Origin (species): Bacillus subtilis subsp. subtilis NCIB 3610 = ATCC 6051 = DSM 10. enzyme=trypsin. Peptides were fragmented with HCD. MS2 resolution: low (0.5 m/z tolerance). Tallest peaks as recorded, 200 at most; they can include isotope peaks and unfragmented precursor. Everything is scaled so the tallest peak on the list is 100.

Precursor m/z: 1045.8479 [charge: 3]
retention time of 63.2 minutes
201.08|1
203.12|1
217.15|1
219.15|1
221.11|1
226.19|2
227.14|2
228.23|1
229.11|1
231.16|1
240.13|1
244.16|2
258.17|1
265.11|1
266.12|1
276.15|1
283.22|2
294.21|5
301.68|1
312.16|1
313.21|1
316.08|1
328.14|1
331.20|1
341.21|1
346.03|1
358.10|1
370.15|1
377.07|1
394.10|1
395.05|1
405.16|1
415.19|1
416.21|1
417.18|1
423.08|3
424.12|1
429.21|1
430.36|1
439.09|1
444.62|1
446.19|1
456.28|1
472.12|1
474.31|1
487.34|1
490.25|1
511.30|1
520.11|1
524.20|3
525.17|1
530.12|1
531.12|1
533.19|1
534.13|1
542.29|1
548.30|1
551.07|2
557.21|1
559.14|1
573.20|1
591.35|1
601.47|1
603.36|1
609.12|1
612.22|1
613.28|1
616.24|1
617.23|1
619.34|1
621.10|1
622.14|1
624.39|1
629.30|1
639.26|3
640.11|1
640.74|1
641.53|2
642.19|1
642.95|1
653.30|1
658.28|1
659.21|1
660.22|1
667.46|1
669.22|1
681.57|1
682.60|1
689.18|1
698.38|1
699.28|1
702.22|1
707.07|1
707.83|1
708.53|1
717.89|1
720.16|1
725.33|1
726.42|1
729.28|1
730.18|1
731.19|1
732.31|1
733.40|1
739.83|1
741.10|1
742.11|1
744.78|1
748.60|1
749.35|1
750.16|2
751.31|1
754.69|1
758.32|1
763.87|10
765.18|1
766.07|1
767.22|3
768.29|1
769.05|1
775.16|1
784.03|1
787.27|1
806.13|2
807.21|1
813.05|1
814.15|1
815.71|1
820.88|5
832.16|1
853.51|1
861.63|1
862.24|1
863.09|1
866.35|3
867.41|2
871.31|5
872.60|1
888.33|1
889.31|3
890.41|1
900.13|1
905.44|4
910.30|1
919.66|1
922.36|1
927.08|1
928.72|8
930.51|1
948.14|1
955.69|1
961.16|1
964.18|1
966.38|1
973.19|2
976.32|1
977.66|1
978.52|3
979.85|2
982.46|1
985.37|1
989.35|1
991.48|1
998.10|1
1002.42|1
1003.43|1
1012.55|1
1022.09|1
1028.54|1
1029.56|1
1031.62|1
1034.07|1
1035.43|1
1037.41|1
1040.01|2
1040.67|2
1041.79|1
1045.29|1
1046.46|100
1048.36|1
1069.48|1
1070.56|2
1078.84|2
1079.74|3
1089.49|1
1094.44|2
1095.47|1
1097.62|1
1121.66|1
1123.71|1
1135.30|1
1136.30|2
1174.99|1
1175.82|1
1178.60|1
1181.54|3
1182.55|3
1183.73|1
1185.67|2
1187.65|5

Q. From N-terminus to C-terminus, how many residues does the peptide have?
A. It has 27 residues.

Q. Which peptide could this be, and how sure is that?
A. YGSDKPDTRFDMLLTDVSDIVKDTEFK, 0.99

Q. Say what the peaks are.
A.
b2	221.11
y2	294.21
y4	524.20
y4 iso1	525.17
b5-H2O	533.19
y5	639.26
y5 iso1	640.11
b13++	763.87
y6	767.22
y6 iso1	768.29
b14++	820.88
y7	866.35
y7 iso1	867.41
b15++	871.31
b16++	928.72
b9-H2O	1002.42
b19++	1078.84
y9	1094.44
y9 iso1	1095.47
y10	1181.54

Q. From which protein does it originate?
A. Aspartate--tRNA(Asp/Asn) ligase (aspS, O32038), residues 286 to 312.

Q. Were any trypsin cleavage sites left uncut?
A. 2 (after R9 and K22).

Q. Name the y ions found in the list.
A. y2, y4, y5, y6, y7, y9 and y10.

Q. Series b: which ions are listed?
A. b2, b13, b14, b15, b16 and b19.